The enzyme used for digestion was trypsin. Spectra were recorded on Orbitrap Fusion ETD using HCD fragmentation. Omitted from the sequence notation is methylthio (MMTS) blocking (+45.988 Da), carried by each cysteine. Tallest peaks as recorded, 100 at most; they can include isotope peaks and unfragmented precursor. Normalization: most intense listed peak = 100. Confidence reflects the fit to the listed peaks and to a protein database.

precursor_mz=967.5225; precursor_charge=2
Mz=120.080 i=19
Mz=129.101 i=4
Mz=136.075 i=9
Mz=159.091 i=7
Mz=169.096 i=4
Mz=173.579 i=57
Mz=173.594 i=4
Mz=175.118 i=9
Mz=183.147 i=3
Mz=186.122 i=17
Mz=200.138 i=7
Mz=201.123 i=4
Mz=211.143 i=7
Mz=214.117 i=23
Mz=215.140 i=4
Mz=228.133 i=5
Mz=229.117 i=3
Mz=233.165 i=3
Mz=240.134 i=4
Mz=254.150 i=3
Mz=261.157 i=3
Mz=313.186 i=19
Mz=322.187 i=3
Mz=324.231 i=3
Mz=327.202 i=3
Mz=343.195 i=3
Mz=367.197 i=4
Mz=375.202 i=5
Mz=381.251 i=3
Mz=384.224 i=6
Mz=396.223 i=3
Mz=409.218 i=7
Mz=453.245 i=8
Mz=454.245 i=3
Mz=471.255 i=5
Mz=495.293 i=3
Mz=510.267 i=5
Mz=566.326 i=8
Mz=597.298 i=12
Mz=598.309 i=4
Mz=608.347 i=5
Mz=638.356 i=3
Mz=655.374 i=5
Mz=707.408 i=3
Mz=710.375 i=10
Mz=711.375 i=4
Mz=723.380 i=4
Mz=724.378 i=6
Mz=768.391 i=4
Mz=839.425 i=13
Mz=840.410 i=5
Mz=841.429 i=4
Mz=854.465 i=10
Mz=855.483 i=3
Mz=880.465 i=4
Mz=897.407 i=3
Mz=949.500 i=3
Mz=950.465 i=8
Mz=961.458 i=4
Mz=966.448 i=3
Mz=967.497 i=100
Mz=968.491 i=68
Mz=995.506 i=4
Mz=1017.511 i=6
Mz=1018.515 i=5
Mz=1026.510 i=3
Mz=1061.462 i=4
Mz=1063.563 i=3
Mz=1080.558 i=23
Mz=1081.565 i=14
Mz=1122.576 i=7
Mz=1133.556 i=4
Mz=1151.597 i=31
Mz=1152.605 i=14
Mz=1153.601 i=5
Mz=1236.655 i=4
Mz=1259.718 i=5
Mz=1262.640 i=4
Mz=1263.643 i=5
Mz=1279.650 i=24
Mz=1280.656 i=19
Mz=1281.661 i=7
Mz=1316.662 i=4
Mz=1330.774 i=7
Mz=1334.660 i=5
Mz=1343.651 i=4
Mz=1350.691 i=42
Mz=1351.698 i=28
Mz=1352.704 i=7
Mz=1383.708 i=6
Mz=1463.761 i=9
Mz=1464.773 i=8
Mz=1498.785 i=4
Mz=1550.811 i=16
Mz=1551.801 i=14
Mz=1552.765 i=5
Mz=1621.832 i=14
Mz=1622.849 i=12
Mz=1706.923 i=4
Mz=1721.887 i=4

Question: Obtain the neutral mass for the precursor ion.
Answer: 1933.030 Da, from (m/z − 1.00728) × 2.

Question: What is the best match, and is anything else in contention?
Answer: NVVASLAQALQELSTSFR [99%]

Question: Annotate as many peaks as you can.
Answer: y1 (175.12), y2 (322.19), y3 (409.22), y4 (510.27), y5 (597.30), y6 (710.38), y7 (839.43), y9 (1080.56), y10 (1151.60), y11 (1279.65), y12 (1350.69), y13 (1463.76), y14 (1550.81), y15 (1621.83), b2 (214.12), b3 (313.19), b4 (384.22), b5 (471.26), b7 (655.37), b9 (854.47), y8-NH3 (950.47), y11-NH3 (1262.64), y13-H2O²⁺ (723.38), b4-NH3 (367.20), b5-H2O (453.25), b6-H2O (566.33), b7-NH3 (638.36), a2 (186.12), internal-SL (201.12), internal-ASLA (343.20), imm F (120.08), b5-H2O+i (454.25), y6+i (711.38), y9+i (1081.57), y10+i (1152.61), y10+2i (1153.60), y11-NH3+i (1263.64), y11+i (1280.66), y11+2i (1281.66), y12+i (1351.70), y12+2i (1352.70), y13+i (1464.77), y15+i (1622.85)

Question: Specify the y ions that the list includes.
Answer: y1, y2, y3, y4, y5, y6, y7, y9, y10, y11, y12, y13, y14 and y15.